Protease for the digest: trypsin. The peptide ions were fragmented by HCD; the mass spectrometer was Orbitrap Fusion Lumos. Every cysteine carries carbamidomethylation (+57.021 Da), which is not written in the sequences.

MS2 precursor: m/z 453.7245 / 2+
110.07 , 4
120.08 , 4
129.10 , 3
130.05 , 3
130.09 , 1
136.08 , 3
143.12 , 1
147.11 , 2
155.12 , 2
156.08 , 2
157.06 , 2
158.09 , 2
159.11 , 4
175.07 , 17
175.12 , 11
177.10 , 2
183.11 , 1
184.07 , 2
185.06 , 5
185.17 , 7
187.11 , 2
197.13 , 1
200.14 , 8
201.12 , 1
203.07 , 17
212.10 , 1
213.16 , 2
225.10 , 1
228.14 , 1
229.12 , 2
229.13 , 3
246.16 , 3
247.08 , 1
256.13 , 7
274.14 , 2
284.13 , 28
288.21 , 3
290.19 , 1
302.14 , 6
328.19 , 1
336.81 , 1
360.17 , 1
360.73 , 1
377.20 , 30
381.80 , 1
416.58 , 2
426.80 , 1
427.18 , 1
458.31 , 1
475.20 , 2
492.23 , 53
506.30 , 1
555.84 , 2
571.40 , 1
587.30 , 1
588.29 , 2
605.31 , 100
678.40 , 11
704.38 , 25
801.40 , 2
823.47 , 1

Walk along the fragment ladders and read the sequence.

The precursor sits at m/z 453.7245 with charge 2+, so the neutral mass is 905.434 Da.

The y series is read from the C-terminus and starts from water plus a proton (19.018):
y1 175.12: +156.10 = R
y2 246.16: +71.04 = A
y3 377.20: +131.04 = M
y4 492.23: +115.03 = D
y5 605.31: +113.08 = L/I
y6 704.38: +99.07 = V
End of the y ladder to MH+: 202.06 = a gap consistent with A + M, or D + S

b ladder, read from the N-terminal end, beginning with a proton (1.007):
b2 203.07: +202.06 = a gap consistent with A + M, or D + S
b3 302.14: +99.07 = V

Partial sequence: (202.06 Da)VLDMAR. L stands for leucine or isoleucine, which have the same mass.

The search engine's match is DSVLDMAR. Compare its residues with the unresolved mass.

DS weighs 202.059, for the gap of 202.06.
Whole peptide: calculated 905.428 Da, measured 905.434.

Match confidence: secure, 99%
Peak annotations: y5 (605.31); y4 (492.23); y3 (377.20); b3-H2O (284.13); y6 (704.38); a2 (175.07); b2 (203.07); y1 (175.12); internal-VL-CO (185.17); b3 (302.14); b2-H2O (185.06); internal-SV-CO (159.11); y2 (246.16); y2-NH3 (229.13); y4-NH3 (475.20); internal-VL (213.16); a3 (274.14); y5-NH3 (588.29); internal-SV (187.11); y1-NH3 (158.09); internal-LD (229.12); y3-NH3 (360.17); internal-DM (247.08); internal-LD-CO (201.12); internal-VLD (328.19); y5-H2O (587.30)